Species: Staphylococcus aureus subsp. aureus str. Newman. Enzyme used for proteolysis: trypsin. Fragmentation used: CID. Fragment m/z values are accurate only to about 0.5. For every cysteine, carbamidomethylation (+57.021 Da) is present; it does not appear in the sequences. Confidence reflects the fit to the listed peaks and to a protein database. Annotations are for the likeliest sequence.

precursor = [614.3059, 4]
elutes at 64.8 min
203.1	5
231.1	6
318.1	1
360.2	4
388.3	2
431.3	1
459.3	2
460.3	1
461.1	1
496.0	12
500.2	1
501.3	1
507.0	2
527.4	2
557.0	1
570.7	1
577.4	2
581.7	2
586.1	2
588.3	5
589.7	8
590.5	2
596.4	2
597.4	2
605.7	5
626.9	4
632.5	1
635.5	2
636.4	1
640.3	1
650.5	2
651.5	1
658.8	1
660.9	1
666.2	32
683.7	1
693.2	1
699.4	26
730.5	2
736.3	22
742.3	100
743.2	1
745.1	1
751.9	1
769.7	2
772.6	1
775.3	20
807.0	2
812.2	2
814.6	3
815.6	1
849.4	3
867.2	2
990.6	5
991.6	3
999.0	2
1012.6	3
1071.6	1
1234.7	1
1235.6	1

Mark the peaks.
990.6 (y9), 496.0 (y9++), 577.4 (y10++), 589.7 (y16+++), 666.2 (y18+++), 699.4 (y19+++), 742.3 (y20+++), 775.3 (y21+++), 231.1 (b2), 360.2 (b3), 736.3 (y20-H2O+++), 203.1 (a2), 991.6 (y9 13C)

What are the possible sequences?
MVEVTQGAHANYYPGNSPLHLR
Reliability: very strong, 99%
Other contenders: -

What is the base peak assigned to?
m/z 742.3: y20+++, the last 20 residues (EVTQGAHANYYPGNSPLHLR), charge 3+.